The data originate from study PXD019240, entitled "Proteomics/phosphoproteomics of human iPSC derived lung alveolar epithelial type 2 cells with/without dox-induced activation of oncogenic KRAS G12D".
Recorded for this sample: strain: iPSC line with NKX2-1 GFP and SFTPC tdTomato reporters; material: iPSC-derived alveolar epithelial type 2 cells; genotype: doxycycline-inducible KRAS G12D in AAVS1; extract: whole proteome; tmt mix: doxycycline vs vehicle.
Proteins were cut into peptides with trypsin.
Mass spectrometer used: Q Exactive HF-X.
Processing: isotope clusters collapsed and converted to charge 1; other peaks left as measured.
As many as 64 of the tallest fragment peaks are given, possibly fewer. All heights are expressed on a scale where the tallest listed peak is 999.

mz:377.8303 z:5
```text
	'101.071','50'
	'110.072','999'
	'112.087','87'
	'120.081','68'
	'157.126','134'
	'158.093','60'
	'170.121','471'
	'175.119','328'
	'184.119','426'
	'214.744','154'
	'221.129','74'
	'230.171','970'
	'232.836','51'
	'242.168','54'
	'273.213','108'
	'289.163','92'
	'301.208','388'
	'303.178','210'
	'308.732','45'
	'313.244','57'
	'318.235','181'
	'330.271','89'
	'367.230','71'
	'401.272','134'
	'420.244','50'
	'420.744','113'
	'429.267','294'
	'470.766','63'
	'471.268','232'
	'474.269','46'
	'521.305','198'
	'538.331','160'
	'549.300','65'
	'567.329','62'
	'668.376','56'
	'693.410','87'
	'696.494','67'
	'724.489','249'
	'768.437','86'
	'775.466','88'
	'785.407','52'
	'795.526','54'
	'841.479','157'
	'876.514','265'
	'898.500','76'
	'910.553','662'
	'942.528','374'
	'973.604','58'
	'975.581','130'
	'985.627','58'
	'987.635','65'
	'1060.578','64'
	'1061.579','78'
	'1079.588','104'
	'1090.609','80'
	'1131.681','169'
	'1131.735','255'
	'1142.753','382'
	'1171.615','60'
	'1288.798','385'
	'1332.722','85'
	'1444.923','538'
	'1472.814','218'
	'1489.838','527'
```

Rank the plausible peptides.
[TMT6plex]-HK[TMT6plex]ADVTK[TMT6plex]ENR
Conf.: secure, 99%
Could also be: -

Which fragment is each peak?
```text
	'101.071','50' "n/a"
	'110.072','999' "H immonium"
	'112.087','87' "R-NH3 immonium"
	'120.081','68' "n/a"
	'157.126','134' "n/a"
	'158.093','60' "y1-NH3"
	'170.121','471' "n/a"
	'175.119','328' "y1"
	'184.119','426' "b1^2+"
	'214.744','154' "n/a"
	'221.129','74' "n/a"
	'230.171','970' "whole tag"
	'232.836','51' "n/a"
	'242.168','54' "b2^3+"
	'273.213','108' "n/a"
	'289.163','92' "y2"
	'301.208','388' "n/a"
	'303.178','210' "n/a"
	'308.732','45' "n/a"
	'313.244','57' "n/a"
	'318.235','181' "n/a"
	'330.271','89' "n/a"
	'367.230','71' "b1"
	'401.272','134' "n/a"
	'420.244','50' "n/a"
	'420.744','113' "n/a"
	'429.267','294' "n/a"
	'470.766','63' "n/a"
	'471.268','232' "n/a"
	'474.269','46' "n/a"
	'521.305','198' "n/a"
	'538.331','160' "n/a"
	'549.300','65' "n/a"
	'567.329','62' "n/a"
	'668.376','56' "n/a"
	'693.410','87' "n/a"
	'696.494','67' "a2"
	'724.489','249' "b2"
	'768.437','86' "n/a"
	'775.466','88' "y4"
	'785.407','52' "n/a"
	'795.526','54' "b3"
	'841.479','157' "n/a"
	'876.514','265' "y5"
	'898.500','76' "n/a"
	'910.553','662' "b4"
	'942.528','374' "n/a"
	'973.604','58' "n/a"
	'975.581','130' "y6"
	'985.627','58' "n/a"
	'987.635','65' "n/a"
	'1060.578','64' "n/a"
	'1061.579','78' "n/a"
	'1079.588','104' "n/a"
	'1090.609','80' "y7"
	'1131.681','169' "n/a"
	'1131.735','255' "n/a"
	'1142.753','382' "n/a"
	'1171.615','60' "n/a"
	'1288.798','385' "n/a"
	'1332.722','85' "n/a"
	'1444.923','538' "n/a"
	'1472.814','218' "n/a"
	'1489.838','527' "n/a"
```

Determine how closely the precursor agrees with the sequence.
With a calculated m/z of 377.8303, the error comes to +0.1 ppm.

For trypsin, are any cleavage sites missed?
2 missed, following K2 and K7.

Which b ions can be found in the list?
b1, b2, b3 and b4.